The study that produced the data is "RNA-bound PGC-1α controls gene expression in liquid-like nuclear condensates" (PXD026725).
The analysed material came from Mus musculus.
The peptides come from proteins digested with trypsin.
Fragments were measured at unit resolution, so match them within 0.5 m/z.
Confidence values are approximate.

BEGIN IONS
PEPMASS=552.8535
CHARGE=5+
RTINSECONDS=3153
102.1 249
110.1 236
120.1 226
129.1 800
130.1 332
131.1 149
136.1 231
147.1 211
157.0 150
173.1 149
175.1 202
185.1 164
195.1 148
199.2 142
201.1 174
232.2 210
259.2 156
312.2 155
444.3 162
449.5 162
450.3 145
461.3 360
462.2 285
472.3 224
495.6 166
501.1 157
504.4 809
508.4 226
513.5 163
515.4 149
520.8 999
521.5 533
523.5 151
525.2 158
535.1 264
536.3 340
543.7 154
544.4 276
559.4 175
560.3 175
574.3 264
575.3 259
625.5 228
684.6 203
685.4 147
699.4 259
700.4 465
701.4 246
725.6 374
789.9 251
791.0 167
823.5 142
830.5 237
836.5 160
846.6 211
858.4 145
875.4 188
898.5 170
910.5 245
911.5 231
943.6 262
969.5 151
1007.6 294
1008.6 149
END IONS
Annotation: 175.1 [y1] | 232.2 [y2] | 461.3 [y4] | 875.4 [y8] | 625.5 [y11 2+] | 725.6 [y13 2+] | 789.9 [y14 2+] | 846.6 [y15 2+] | 943.6 [b17 2+] | 157.0 [y1-H2O] | 685.4 [y6-H2O] | 110.1 [Imm-H]
Putative IDs:
* ASGEHVTEEEIESLMKDGDKNNDGR - confident, 99%
Modifications: none | Molecular formula: C110H178N34O47S | Mass error: +0.2 ppm | Matched intensity: 18% | Source protein: Troponin C, skeletal muscle (Tnnc2, P20801) | Protein's organism: Mus musculus | Neutral mass: 2759.231 Da | Order not shown by the fragments: A1-E10, S13-L14, M15-D17, G18-N21, N22-D23